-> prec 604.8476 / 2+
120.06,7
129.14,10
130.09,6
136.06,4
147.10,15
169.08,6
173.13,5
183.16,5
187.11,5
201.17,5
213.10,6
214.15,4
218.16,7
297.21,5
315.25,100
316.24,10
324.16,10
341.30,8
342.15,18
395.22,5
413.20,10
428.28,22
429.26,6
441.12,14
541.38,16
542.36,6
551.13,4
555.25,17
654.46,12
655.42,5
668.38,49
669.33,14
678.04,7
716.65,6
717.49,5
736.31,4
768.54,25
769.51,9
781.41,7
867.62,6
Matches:
* [-17.0265]-QTEVNLLIPAK [0.99]
Modified residues: cyclisation to pyroglutamate on the N-terminus | Calculated mass: 1207.6812 Da | Error: -0.5 ppm | Protein: Cell wall hydrolase/autolysin (Ccel_1350, B8I1A6) | Position in protein: 304-314 | Residues the ladder does not order: Q1-T2
Annotated peaks: 147.10 -> y1, 218.16 -> y2, 315.25 -> y3, 428.28 -> y4, 541.38 -> y5, 654.46 -> y6, 768.54 -> y7, 867.62 -> y8, 213.10 -> b2, 342.15 -> b3, 441.12 -> b4, 555.25 -> b5, 668.38 -> b6, 781.41 -> b7, 129.14 -> y1-H2O, 201.17 -> y2-NH3, 297.21 -> y3-H2O, 324.16 -> b3-H2O, 413.20 -> a4, 429.26 -> y4 13C, 542.36 -> y5 13C, 655.42 -> y6 13C, 669.33 -> b6 13C, 769.51 -> y7 13C

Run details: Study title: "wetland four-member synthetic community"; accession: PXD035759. Recorded for this sample: organism: Ruminiclostridium cellulolyticum + Desulfovibrio vulgaris + Methanospirillum hungatei + Methanosaeta concilii; strain: H10 + Hildenborough + JF-1 + GP6; material: cells (quad-culture cell pellet); medium: modified VM medium with 10 g/L cellulose. The sample was digested using trypsin. How were the spectra acquired? On LTQ Orbitrap Elite, using HCD. Fragment m/z values are accurate only to about 0.5.